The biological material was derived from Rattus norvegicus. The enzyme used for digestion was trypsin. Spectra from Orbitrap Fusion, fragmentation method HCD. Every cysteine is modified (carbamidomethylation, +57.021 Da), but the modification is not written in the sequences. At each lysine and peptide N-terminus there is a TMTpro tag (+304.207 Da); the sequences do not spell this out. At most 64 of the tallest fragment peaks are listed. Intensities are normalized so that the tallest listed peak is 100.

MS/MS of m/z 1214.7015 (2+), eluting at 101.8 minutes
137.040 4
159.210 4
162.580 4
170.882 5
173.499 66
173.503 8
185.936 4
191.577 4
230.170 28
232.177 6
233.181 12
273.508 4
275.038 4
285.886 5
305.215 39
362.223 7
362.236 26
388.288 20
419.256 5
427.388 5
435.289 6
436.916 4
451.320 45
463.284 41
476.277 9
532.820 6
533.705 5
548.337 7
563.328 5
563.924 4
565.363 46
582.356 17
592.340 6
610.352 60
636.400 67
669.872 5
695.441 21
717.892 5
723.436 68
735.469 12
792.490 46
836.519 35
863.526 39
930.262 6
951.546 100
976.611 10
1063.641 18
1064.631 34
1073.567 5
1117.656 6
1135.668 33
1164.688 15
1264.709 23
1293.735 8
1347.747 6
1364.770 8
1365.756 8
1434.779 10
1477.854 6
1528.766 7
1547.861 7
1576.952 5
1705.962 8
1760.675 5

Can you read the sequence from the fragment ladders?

The precursor sits at m/z 1214.7015 with charge 2+, so the neutral mass is 2427.388 Da.

Reading the y ions from the C-terminus, with water plus a proton (19.018) as the start:
y1 451.320: +432.302 = K(+304.21)
y2 565.363: +114.043 = N
y3 636.400: +71.037 = A
y4 735.469: +99.069 = V
y5 792.490: +57.021 = G
y6 863.526: +71.036 = A
y7 976.611: +113.085 = L/I
y8 1063.641: +87.030 = S
y9 1164.688: +101.047 = T
y10 1293.735: +129.047 = E
y11 1364.770: +71.035 = A
y12 1477.854: +113.084 = L/I
y14 1705.962: +228.108 = possibly D + L/I, or E + V, or M + P (order not shown)
From the last y ion to the intact peptide (MH+): 722.43 = an open gap

b series | from N-terminus | start H+ (1.007):
b1 362.236: +361.229 = G with the terminal +304.21
b2 463.284: +101.048 = T
b3 610.352: +147.068 = F
b4 723.436: +113.084 = L/I
b5 836.519: +113.083 = L/I
b6 951.546: +115.027 = D
b7 1064.631: +113.085 = L/I
b8 1135.668: +71.037 = A
b9 1264.709: +129.041 = E
b10 1365.756: +101.047 = T

Peptide match GTFLLDLAETSLAGVANK; calc. mass 2427.387 Da. Telling L from I takes more than these masses.

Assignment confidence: 99%
Interpreted peaks: 451.32 y1, 565.36 y2, 636.40 y3, 735.47 y4, 792.49 y5, 863.53 y6, 976.61 y7, 1063.64 y8, 1164.69 y9, 1293.74 y10, 1364.77 y11, 1477.85 y12, 1705.96 y14, 362.24 b1, 463.28 b2, 610.35 b3, 723.44 b4, 836.52 b5, 951.55 b6, 1064.63 b7, 1135.67 b8, 1264.71 b9, 1365.76 b10, 548.34 y2-NH3, 592.34 b3-H2O, 1117.66 b8-H2O, 1347.75 b10-H2O, 1434.78 b11-H2O, 1547.86 b12-H2O, 435.29 a2, 582.36 a3, 695.44 a4, 305.22 cleaved tag